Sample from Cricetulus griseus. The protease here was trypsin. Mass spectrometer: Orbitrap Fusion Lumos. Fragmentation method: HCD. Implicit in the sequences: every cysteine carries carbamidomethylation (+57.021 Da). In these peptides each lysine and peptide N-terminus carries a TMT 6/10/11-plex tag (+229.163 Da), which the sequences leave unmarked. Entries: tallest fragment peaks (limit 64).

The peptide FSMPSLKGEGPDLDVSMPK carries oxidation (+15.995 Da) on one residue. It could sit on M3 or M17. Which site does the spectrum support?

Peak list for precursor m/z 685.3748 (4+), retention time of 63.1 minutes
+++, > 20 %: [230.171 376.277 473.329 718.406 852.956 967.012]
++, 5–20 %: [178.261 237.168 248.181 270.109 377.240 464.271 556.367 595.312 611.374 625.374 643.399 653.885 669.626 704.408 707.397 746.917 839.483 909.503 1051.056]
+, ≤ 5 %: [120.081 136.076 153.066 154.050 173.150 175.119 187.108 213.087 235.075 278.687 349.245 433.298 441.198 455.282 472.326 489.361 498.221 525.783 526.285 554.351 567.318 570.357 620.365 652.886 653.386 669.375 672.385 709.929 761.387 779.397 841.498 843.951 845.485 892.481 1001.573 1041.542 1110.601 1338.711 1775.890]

Site = M17; peptide = FSMPSLKGEGPDLDVSM[Oxidation]PK. For b9 2+ at 718.406, b12 2+ at 852.956 and b14 2+ at 967.012, M17 gives a match and placement on M3 gives none.

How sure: 99%
Fragment ions: y2 at 473.329, b14 2+ at 967.012, cleaved tag at 230.171, b12 2+ at 852.956, b9 2+ at 718.406, y1 at 376.277, b7 2+ at 625.374, b3 at 595.312, b10 2+ at 746.917, y4-CH4SO at 643.399, b2 at 464.271, y2 2+ at 237.168, y4 at 707.397, b8 2+ at 653.885, b1 at 377.240, precursor-CH4SO 4+ M+1 at 669.626, b13 2+ at 909.503, int. GPD at 270.109, b16-H2O 2+ at 1051.056, y3-CH4SO at 556.367, b5 at 779.397, precursor-CH4SO 4+ at 669.375, a3 at 567.318, imm. F at 120.081, y3 at 620.365, int. PDLD at 441.198, int. PD at 213.087, b5-H2O at 761.387, b12-H2O 2+ at 843.951, int. VS at 187.108, int. SM[Oxidation] at 235.075, a1 at 349.245, b6 at 892.481, int. PSLKGE at 841.498